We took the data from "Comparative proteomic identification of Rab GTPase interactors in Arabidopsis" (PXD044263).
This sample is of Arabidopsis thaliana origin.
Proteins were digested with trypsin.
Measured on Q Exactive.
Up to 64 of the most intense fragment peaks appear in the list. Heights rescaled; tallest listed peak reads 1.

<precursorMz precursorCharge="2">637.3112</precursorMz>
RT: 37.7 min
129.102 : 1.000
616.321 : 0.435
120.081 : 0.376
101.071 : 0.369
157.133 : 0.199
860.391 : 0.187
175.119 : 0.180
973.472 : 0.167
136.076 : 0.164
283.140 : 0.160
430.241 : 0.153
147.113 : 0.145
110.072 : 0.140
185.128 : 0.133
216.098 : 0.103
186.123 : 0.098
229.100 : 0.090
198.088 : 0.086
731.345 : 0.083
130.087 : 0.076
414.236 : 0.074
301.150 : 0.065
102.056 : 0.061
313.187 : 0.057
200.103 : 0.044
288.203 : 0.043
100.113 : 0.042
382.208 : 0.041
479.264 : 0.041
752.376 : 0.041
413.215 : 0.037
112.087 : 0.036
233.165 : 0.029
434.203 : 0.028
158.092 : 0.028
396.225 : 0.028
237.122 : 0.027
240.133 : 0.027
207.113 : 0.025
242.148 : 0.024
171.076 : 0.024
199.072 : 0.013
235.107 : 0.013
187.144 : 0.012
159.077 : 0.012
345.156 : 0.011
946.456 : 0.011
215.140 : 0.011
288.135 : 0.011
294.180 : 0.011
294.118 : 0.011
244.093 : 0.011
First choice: DGKIEDWPTGR
Confidence: very strong
Modifications: none; Molecular formula: C55H84N16O19; Calculated mass: 1272.6099 Da; Error: -1.6 ppm; Bonds covered: 6 of 10
Matched peaks: 102.056 -> Imm-E, 112.087 -> Imm-R-17, 158.092 -> y1-17, 175.119 -> y1, 283.140 -> b3-18, 301.150 -> b3, 396.225 -> b4-18, 413.215 -> y4-17, 414.236 -> b4, 430.241 -> y4, 616.321 -> y5, 731.345 -> y6, 860.391 -> y7, 973.472 -> y8